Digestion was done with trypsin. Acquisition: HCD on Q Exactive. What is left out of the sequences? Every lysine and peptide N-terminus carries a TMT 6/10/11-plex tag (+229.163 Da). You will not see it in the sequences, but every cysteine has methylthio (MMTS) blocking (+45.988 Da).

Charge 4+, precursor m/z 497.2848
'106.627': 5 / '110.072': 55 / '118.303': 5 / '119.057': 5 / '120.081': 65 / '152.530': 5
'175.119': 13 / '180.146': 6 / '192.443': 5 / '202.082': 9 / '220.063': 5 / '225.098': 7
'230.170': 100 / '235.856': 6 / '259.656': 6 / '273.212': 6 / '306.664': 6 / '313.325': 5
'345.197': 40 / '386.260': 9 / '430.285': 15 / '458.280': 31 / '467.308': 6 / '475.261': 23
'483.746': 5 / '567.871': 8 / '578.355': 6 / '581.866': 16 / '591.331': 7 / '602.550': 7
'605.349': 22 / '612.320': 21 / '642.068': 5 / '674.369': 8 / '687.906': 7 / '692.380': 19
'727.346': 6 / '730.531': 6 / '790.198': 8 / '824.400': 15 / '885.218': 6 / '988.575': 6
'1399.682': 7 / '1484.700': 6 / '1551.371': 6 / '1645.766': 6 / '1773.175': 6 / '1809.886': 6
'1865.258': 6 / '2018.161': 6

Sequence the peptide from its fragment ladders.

Taking the precursor at m/z 497.2848 with its charge of 4+, we get a neutral mass of 1985.110 Da.

The y ions, taken from the C-terminus, build up from water plus a proton (19.018):
y1 175.119: +156.101 = R
y ion 475.261: +300.142 = tentatively H + Y, or N + W, order unknown
y ion 612.320: +137.059 = H
y ion 727.346: +115.026 = D
y ion 824.400: +97.054 = P
Intact peptide (MH+) less the final y ion: 1161.72 = a stretch that the mass alone does not identify

b ions, from the N-terminus, starting at a proton (1.007):
b1 345.197: +344.190 = D with the terminal +229.16
b2 458.280: +113.083 = L/I
b3 605.349: +147.069 = F
b4 692.380: +87.031 = S

Joining the ladders at b 692.380 and y 824.400: 470.34 = tentatively K(+229.16) + L/I, order unknown

Reading, N- to C-terminus: DLFS[470.34]PDH[300.142]R (unresolved stretches are given as masses). I and L are not distinguished.

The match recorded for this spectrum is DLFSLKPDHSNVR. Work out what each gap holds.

The gap of 470.34 is LK(tmt), calculated 470.342.
The gap of 300.142 is SNV, calculated 300.143.
The whole peptide comes to 1985.110 Da, against 1985.110 measured.

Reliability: almost certain
Peaks accounted for: 175.119 y1; 475.261 y4; 612.320 y5; 306.664 y5++; 727.346 y6; 824.400 y7; 591.331 y8++; 345.197 b1; 458.280 b2; 605.349 b3; 692.380 b4; 581.866 b6++; 687.906 b8++; 674.369 b4-H2O; 430.285 a2; 202.082 internal-SN; 225.098 internal-HS; 110.072 H immonium; 120.081 F immonium; 230.170 intact tag